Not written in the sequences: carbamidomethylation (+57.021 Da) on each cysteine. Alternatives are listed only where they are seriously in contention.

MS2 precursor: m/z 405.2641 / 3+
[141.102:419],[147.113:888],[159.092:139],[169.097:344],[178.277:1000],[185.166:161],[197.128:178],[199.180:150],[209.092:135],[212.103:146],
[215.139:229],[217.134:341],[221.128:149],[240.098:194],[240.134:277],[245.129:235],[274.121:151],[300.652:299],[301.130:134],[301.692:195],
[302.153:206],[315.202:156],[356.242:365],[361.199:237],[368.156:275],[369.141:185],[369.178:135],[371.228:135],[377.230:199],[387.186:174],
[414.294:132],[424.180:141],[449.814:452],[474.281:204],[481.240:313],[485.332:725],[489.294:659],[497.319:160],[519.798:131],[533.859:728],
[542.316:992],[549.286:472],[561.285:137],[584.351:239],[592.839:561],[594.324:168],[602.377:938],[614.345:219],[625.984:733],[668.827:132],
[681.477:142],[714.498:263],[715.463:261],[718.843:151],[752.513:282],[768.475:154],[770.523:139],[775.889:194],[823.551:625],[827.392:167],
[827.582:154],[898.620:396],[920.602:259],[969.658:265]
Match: FPAAILRGLKK 99%
Modified residues: none; Chemical formula: C58H100N16O12; Theoretical neutral mass: 1212.7707 Da; Error: -0.2 ppm; Share of listed intensity explained: 27%; Backbone bonds with an ion: 6 of 10; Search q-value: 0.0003; Neutral mass: 1212.770 Da; Residues whose order the peaks leave open: L6-K10
Explained peaks: 147.113 = y1 | 714.498 = y6 | 827.582 = y7 | 414.294 = y7(2+) | 898.620 = y8 | 449.814 = y8(2+) | 969.658 = y9 | 485.332 = y9(2+) | 533.859 = y10(2+) | 356.242 = y10(3+) | 245.129 = b2 | 217.134 = a2 | 240.134 = internal-PAA

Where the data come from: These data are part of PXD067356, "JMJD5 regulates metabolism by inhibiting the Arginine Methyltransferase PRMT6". Species in the dataset: Homo sapiens and Mus musculus. Sample conditions: genotype: JMJD5 catalytically dead mutant. The protease here was trypsin. The peptide ions were fragmented by HCD; the mass spectrometer was Orbitrap Fusion Lumos.